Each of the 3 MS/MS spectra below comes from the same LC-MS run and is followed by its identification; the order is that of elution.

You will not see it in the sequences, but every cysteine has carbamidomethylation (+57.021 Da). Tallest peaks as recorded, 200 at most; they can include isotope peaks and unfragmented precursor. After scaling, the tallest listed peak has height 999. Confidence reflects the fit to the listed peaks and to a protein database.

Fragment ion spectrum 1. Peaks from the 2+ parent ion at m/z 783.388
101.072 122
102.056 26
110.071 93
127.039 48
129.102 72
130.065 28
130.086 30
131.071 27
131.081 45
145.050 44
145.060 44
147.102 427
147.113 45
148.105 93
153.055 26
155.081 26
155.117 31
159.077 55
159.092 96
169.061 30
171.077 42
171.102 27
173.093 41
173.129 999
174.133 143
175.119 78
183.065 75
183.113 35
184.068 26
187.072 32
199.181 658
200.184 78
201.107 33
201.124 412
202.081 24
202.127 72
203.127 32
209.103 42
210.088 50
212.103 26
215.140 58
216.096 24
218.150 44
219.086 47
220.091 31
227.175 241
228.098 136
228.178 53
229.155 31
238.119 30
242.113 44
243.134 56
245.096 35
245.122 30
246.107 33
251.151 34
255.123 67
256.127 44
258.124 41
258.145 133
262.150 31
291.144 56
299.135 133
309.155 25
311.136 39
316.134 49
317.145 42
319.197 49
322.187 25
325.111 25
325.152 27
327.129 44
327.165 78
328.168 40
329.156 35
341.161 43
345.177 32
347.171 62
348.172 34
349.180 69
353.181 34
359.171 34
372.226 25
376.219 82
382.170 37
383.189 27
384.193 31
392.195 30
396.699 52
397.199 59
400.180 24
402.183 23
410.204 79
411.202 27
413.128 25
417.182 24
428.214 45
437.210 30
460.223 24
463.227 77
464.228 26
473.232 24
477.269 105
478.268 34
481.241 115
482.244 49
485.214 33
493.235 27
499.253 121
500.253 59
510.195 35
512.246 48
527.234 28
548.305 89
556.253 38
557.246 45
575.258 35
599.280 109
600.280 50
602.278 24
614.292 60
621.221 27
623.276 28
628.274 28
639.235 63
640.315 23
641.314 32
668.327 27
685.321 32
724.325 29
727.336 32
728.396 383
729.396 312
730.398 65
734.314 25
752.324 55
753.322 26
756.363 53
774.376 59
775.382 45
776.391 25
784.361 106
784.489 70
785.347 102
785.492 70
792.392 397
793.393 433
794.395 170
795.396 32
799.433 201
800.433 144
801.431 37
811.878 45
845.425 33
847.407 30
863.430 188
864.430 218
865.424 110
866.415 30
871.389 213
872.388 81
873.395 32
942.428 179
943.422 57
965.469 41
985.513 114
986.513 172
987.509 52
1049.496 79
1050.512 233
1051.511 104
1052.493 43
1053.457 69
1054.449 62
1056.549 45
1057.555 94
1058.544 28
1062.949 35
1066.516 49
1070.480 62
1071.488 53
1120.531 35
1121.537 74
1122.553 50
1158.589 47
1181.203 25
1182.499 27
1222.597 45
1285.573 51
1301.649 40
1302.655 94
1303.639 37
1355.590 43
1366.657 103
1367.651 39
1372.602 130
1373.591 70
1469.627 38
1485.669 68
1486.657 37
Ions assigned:
129.10 y(1)-H2O
130.09 y(1)-NH3
147.11 y(1)
159.09 immonium W
173.13 a(2)
174.13 a(2) M+1
183.11 b(2)-H2O
201.12 b(2)
202.13 b(2) M+1
218.15 y(2)
228.10 int(GST-H2O)
246.11 int(GST)
258.15 b(3)
316.13 int(APM[+15.9949])
317.15 int(GSTA)
319.20 y(3)
327.17 b(4)-H2O
328.17 b(4)-H2O M+1
341.16 int(TAW-H2O)
345.18 b(4)
359.17 int(TAW)
376.22 y(4)
396.70 y(8)++
417.18 int(PM[+15.9949]AT)
428.21 b(5)-H2O
477.27 y(5)
478.27 y(5) M+1
499.25 b(6)-H2O
500.25 b(6)-H2O M+1
548.31 y(6)
728.40 y(8)-CH4SO
729.40 y(8)-CH4SO M+1
730.40 y(8)-CH4SO M+2
756.36 b(8)-H2O
774.38 b(8)
775.38 b(8) M+1
776.39 b(8) M+2
792.39 y(8)
799.43 y(9)-CH4SO
800.43 y(9)-CH4SO M+1
801.43 y(9)-CH4SO M+2
845.43 y(9)-H2O
863.43 y(9)
985.51 y(10)-CH4SO
1056.55 y(11)-CH4SO
1301.65 y(14)-CH4SO
First choice: TVGSTAWAPM[+15.9949]ATGTAK
Posterior probability: 98%
Bond coverage: 11 of 15 | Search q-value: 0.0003

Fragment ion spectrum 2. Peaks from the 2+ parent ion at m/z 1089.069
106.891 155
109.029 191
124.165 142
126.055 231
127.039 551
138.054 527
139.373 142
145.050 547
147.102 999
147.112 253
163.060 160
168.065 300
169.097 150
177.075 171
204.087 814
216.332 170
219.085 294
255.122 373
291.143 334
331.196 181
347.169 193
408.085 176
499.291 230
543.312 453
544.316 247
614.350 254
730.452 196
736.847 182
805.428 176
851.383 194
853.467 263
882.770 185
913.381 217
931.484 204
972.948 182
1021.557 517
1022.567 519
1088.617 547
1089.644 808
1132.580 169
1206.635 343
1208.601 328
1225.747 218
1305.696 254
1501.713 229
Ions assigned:
147.11 y(1)
543.31 y(5)
544.32 y(5) M+1
614.35 y(6)
853.47 y(9)
1021.56 y(11)
1022.57 y(11) M+1
1132.58 y(12)-NH3
1206.64 y(13)
1305.70 y(14)
First choice: AVEDLQNTVGQPAPAAAPEVAK via the M+1 peak
Posterior probability: 90%
Bond coverage: 7 of 21 | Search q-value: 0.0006

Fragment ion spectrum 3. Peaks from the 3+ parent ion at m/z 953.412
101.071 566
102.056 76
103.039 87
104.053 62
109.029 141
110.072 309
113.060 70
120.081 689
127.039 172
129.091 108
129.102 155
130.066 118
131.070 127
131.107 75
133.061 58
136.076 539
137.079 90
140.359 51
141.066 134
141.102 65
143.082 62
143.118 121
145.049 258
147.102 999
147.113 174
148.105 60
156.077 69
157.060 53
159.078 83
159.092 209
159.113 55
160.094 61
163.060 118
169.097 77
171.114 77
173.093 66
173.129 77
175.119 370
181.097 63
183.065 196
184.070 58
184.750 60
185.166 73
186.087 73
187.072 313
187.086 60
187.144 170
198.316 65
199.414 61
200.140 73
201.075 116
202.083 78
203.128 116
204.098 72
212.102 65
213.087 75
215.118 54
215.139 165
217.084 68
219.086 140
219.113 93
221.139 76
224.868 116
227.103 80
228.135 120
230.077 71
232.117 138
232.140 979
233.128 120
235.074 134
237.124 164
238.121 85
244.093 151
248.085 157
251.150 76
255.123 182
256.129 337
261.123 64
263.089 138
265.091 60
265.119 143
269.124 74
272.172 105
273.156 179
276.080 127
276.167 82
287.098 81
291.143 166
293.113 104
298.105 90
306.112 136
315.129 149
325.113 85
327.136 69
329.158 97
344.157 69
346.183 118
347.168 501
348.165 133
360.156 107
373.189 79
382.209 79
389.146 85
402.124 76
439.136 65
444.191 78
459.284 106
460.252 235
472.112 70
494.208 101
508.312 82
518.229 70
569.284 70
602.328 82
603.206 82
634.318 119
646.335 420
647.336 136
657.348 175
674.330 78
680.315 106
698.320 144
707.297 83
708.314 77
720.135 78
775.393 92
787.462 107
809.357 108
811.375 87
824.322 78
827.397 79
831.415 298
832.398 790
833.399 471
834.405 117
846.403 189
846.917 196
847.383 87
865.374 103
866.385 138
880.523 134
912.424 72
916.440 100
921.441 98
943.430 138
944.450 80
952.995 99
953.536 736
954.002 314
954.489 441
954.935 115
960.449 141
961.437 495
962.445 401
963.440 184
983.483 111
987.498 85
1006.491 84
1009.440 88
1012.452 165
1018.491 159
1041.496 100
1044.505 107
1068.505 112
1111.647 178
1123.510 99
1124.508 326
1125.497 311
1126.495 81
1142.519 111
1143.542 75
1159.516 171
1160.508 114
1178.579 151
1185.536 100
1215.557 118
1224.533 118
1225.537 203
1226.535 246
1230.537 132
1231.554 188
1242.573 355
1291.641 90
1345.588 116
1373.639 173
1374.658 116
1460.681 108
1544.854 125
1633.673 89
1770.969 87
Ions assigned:
101.07 immonium Q
102.06 immonium E
110.07 immonium H
120.08 immonium F
136.08 immonium Y
137.08 immonium Y M+1
159.08 a(2)
159.09 immonium W
160.09 immonium W M+1
175.12 y(1)
187.07 b(2)
232.14 y(2)
238.12 int(PTG-H2O)
256.13 int(PTG)
287.10 int(DNG)
298.11 b(3)-NH3
315.13 b(3)
329.16 y(3)-H2O
347.17 y(3)
402.12 int(DNGD)
460.25 y(4)
646.34 y(5)
647.34 y(5) M+1
832.40 y(7)
833.40 y(7) M+1
834.41 y(7) M+2
847.38 b(9)-H2O
865.37 b(9)
943.43 y(8)-H2O
961.44 y(8)
962.45 y(8) M+1
1012.45 b(10)
1124.51 y(9)
1159.52 b(11)
1225.54 y(10)
1226.54 y(10) M+1
1230.54 b(12)
1345.59 b(13)
First choice: ADQPTGHGTFFADNGDTYEGEWLN[+0.9840]GR via the M+2 peak
Posterior probability: 90%
Bond coverage: 16 of 25

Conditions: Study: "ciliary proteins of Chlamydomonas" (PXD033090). Species: Chlamydomonas reinhardtii. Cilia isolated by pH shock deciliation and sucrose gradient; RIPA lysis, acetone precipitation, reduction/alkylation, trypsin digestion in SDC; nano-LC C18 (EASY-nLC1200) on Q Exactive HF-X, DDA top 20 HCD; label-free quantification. Experimental condition: strain: 21gr (CC-1690, mt+); genotype: wild type; material: cilia. The proteins underwent trypsin digestion. The spectra were recorded with HCD fragmentation.